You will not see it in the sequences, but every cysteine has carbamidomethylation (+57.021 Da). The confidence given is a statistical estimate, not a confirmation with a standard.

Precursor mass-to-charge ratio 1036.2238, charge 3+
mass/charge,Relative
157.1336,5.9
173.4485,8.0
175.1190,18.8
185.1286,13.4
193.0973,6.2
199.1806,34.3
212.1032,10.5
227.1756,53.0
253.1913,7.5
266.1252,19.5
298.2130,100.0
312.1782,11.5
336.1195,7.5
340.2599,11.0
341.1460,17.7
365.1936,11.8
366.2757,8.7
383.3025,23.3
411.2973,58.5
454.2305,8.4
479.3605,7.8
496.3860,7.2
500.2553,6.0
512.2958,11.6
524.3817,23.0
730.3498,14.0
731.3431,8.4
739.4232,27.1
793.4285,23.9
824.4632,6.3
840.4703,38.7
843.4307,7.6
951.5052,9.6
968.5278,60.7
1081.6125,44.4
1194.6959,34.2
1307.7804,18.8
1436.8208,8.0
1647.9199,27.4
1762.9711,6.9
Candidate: IIALLLGNYDEENPNELLIQTGGLSLHR selected as M+1
Reliability: 65%
Runners-up: IIALLLGNYDEEN(+0.98)PNELLIQTGGLSLHR 15%; IIALLLGN(+0.98)YDEENPNELLIQTGGLSLHR 10%
Source protein: Ankyrin repeat protein (HMPREF0397_0783, D5RC48)
Species: Fusobacterium nucleatum
Measured neutral mass: 3105.650 Da (M+1 peak)
Explained peaks, assuming the first:
mz,ion
175.1190,y1
312.1782,y2
512.2958,y4
739.4232,y7
840.4703,y8
968.5278,y9
1081.6125,y10
1194.6959,y11
1307.7804,y12
1436.8208,y13
1647.9199,y15
824.4632,y15++
227.1756,b2
298.2130,b3
411.2973,b4
524.3817,b5
951.5052,y9-NH3
199.1806,a2
383.3025,a4
496.3860,a5
157.1336,internal IA-CO
185.1286,internal IA
212.1032,internal NP
340.2599,internal LLL
341.1460,internal ENP
454.2305,internal PNEL

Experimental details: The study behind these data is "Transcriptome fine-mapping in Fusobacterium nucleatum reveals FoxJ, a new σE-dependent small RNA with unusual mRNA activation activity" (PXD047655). Organism of origin: Fusobacterium nucleatum subsp. nucleatum ATCC 23726. Recorded for this sample: strain: ATCC 23726; material: cells; genome: NZ_CP028109.1. Enzyme used for proteolysis: trypsin. Which instrument and fragmentation? Orbitrap Fusion and HCD.